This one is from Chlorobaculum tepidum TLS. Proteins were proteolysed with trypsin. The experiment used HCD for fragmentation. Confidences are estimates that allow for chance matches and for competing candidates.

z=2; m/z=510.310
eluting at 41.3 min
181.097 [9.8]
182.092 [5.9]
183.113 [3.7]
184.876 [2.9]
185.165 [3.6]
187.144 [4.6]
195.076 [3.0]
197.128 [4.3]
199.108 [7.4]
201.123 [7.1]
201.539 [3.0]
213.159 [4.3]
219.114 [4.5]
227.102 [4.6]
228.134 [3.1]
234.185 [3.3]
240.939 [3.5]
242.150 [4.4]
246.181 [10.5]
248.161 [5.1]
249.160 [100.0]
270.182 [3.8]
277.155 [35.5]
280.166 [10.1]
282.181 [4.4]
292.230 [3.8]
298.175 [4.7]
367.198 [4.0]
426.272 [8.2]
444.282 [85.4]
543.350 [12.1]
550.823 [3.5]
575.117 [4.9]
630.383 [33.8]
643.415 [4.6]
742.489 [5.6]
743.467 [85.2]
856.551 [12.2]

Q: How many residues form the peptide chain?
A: Residue count: 9.

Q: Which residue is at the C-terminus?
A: K = lysine.

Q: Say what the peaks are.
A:
| m/z | ion |
|---|---|
| 181.097 | internal PT-H2O |
| 183.113 | internal LS-H2O |
| 197.128 | internal VP |
| 199.108 | internal PT |
| 201.123 | internal LS |
| 246.181 | y2 |
| 249.160 | a2 |
| 277.155 | b2 |
| 280.166 | internal VPT-H2O |
| 298.175 | internal VPT |
| 426.272 | y4-H2O |
| 444.282 | y4 |
| 543.350 | y5 |
| 630.383 | y6 |
| 743.467 | y7 |
| 856.551 | y8 |

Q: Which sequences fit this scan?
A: YLLSVPTVK (0.99)

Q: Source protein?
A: DHH family protein (CT1181, Q8KD73), residues 275 to 283.

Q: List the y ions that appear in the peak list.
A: y2, y4, y5, y6, y7 and y8.

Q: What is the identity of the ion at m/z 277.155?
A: The peak at m/z 277.155 is b2: the first 2 residues (YL), charge 1+.

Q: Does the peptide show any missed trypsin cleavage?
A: No, none.